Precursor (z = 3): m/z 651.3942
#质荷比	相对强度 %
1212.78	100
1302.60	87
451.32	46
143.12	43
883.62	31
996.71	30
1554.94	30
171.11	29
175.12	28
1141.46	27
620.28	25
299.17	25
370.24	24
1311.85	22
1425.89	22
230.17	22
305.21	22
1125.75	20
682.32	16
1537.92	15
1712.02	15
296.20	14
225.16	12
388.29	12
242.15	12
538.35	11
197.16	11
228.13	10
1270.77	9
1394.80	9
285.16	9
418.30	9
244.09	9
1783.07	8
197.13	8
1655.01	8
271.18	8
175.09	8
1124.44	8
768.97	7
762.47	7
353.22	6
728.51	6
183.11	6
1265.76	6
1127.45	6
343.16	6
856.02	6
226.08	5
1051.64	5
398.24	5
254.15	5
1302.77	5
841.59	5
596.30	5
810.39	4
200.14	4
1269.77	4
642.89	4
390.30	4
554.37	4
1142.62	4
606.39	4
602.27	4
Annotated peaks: 451.32 = y(1), 883.62 = y(2), 996.71 = y(3), 1125.75 = y(4), 1212.78 = y(5), 1311.85 = y(6), 1425.89 = y(7), 1554.94 = y(8), 856.02 = y(10)++, 171.11 = b(2), 242.15 = b(3), 299.17 = b(4), 398.24 = b(5), 554.37 = y(4)-H2O++, 1537.92 = y(8)-NH3, 768.97 = y(8)-H2O++, 143.12 = a(2), 271.18 = a(4), 370.24 = a(5), 226.08 = int. EN-H2O, 228.13 = int. AGV, 244.09 = int. EN, 343.16 = int. VEN, 762.47 = int. SELK[+304.2071], 305.21 = cleaved tag
Likeliest peptide: GLAGVENVSELK[+304.2071]K[+304.2071] (confidence 0.99)
Mods: a TMTpro tag on K12 and a TMTpro tag on K13; Elemental formula: C74[13C]14H152N18[15N]4O26; Calculated mass: 1951.1599 Da; Precursor error: +0.4 ppm; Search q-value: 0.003; Protein's organism: Mus musculus; Neutral mass: 1951.161 Da

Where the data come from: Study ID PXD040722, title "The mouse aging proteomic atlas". Source organism: Mus musculus. Sample details: strain: C57BL/6J; genotype: wild type; mixed in run: ages 6, 15, 24 and 30 months. The digest was prepared with trypsin. Which instrument? Orbitrap Fusion Lumos.